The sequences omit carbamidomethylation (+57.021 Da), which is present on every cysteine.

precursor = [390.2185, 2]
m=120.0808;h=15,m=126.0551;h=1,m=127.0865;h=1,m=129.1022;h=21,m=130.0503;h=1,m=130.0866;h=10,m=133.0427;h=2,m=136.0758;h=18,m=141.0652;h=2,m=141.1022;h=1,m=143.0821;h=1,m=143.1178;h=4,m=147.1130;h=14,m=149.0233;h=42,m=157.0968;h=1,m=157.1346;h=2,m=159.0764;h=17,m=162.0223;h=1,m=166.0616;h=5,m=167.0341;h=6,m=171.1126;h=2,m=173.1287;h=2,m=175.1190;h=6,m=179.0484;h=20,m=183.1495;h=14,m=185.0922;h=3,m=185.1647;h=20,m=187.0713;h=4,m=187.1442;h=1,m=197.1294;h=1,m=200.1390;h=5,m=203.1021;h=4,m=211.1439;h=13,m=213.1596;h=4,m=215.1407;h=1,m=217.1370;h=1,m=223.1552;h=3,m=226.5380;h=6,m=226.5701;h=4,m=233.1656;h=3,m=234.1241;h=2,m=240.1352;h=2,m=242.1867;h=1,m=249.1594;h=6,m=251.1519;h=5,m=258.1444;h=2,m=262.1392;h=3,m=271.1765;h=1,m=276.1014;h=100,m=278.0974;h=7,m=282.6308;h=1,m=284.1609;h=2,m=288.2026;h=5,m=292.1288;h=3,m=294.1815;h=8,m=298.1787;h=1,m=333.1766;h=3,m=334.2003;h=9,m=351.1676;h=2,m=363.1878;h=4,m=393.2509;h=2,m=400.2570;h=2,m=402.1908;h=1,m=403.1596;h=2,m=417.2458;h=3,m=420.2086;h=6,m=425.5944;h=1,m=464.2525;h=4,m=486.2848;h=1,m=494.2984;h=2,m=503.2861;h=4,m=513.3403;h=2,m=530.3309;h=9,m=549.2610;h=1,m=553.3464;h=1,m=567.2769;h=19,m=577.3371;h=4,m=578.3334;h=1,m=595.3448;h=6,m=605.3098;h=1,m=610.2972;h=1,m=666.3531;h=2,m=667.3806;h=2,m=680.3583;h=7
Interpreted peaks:
147.1130	y1 +K
363.1878	y3 +SE
420.2086	y4 +G
567.2769	y5 +F
680.3583	y6 +L
213.1596	b2 +VL
417.2458	b4 +FG
129.1022	y1-H2O
130.0866	y1-NH3
258.1444	y2-H2O
549.2610	y5-H2O
185.1647	a2
120.0808	imm F
Best candidate: VLFGSEK, probability 0.80; else VIFGSEK, probability 0.15
Leucine and isoleucine cannot be told apart here.

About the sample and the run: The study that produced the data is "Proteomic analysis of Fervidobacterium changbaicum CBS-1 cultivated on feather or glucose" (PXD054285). Organism: Fervidobacterium changbaicum. Sample details: strain: CBS-1; genome: CP026721. Digested with trypsin. For these measurements the instrument was Orbitrap Exploris 480.